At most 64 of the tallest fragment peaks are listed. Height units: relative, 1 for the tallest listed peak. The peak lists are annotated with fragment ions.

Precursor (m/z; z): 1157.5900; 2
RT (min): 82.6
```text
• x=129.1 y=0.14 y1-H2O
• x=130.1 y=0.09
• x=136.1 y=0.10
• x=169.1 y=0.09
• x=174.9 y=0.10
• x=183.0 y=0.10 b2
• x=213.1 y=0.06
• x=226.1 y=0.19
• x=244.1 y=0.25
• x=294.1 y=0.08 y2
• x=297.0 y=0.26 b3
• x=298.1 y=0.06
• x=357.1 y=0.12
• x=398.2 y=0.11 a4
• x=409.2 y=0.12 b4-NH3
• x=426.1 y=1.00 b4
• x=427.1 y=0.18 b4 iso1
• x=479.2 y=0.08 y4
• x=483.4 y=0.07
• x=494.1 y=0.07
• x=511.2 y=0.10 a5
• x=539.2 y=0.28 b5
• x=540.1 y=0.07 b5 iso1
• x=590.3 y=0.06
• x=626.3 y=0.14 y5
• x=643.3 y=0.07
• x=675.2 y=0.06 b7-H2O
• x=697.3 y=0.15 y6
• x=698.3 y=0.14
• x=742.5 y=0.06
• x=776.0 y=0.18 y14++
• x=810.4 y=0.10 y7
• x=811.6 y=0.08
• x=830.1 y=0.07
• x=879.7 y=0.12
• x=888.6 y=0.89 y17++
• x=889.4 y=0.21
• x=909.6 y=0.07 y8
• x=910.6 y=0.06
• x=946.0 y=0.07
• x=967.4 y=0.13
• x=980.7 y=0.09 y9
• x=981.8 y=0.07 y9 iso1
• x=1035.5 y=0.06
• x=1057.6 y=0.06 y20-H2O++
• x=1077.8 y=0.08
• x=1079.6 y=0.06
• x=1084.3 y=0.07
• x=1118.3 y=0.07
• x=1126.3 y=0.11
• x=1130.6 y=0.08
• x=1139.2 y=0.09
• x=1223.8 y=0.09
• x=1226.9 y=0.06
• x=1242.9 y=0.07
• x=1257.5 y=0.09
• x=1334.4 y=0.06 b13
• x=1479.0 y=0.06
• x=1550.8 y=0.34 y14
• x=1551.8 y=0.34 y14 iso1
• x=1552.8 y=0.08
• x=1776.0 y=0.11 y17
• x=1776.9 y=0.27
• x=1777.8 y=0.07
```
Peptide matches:
- (-17.03)-QANELPGAPSQEEAVIAFGKFK	99%
Molecular formula: C105H160N26O33
Theoretical neutral mass: 2313.1641 Da
Precursor mass error: +0.6 ppm
Cleavages seen: 12 of 21
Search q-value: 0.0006
Residues the ladder does not order: Q1-A2, P6-A8, P9-E13, G19-K20, F21-K22

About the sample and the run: Digested with trypsin. Data were collected with HCD fragmentation on Orbitrap Fusion. MS2 resolution: low (0.5 m/z tolerance).